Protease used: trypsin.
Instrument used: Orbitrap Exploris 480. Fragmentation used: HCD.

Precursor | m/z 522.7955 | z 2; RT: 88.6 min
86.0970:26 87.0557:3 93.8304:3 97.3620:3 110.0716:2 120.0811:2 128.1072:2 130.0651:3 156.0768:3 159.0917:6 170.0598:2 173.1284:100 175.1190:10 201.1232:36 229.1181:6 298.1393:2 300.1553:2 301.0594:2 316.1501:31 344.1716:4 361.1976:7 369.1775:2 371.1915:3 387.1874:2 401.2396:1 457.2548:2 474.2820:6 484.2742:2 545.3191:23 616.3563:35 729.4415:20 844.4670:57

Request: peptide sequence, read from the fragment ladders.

In neutral form, the 2+ precursor at m/z 522.7955 has a mass of 1043.576 Da.

y ladder from the C-terminus, baseline water + proton = 19.018:
y1 175.1190: +156.1012 = R
y2 361.1976: +186.0786 = W
y3 474.2820: +113.0844 = L/I
y4 545.3191: +71.0371 = A
y5 616.3563: +71.0372 = A
y6 729.4415: +113.0852 = L/I
y7 844.4670: +115.0255 = D
Remainder from the last y ion to MH+: 200.12 = a gap that may be L/I + S, or T + V (this step gives no order)

b-ion series, N-terminus onward, starting at 1.007 (a proton):
b2 201.1232: +200.1159 = a gap that may be L/I + S, or T + V (this step gives no order)
b3 316.1501: +115.0269 = D

Partial sequence: <gap 200.1159>DLAALWR. Each L may be isoleucine.

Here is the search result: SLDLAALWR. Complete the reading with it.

- SL: calculated 200.116, observed 200.1159
Total: 1043.576 Da calculated, 1043.576 Da from the precursor.

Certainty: 99%
Peaks accounted for:
imm L/I 86.10
imm W 159.09
a2+ 173.13
y1+ 175.12
b2+ 201.12
internal LD 229.12
b3-H2O+ 298.14
internal DLA 300.16
b3+ 316.15
y2-NH3+ 344.17
y2+ 361.20
internal DLAA 371.19
y3-NH3+ 457.25
y3+ 474.28
y4+ 545.32
y5+ 616.36
y6+ 729.44
y7+ 844.47